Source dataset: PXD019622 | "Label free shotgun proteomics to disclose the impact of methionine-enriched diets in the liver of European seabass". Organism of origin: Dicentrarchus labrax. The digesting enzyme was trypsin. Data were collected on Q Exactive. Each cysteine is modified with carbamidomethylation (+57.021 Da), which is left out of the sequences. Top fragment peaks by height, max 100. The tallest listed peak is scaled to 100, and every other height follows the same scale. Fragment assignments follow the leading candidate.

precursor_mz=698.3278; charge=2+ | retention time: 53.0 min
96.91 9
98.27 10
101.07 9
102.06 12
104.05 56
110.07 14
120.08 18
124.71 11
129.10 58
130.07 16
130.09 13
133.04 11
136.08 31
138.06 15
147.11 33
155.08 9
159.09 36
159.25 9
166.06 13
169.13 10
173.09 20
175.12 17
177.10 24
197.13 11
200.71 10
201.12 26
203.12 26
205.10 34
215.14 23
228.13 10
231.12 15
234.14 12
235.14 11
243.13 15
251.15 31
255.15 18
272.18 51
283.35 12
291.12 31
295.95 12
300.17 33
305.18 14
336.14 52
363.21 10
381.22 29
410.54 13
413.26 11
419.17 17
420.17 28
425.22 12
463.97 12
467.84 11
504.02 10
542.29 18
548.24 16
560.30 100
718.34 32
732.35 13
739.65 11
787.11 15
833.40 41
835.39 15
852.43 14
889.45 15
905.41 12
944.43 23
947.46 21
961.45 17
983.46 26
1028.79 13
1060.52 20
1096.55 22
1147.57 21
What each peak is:
imm Q: 101.07
imm M: 104.05
imm F: 120.08
y1-H2O: 129.10
y1-NH3: 130.09
y1: 147.11
a2: 177.10
b2: 205.10
y3: 305.18
b3: 336.14
y6-H2O: 542.29
y6: 560.30
y8: 732.35
y9: 833.40
y10-NH3: 944.43
y10: 961.45
y11: 1060.52
Best hit: GFMVQTGDPTGTGK [90%]
Molecular formula: C59H94N16O21S; Bonds covered: 8 of 13; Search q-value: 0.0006; Precursor neutral mass: 1394.641 Da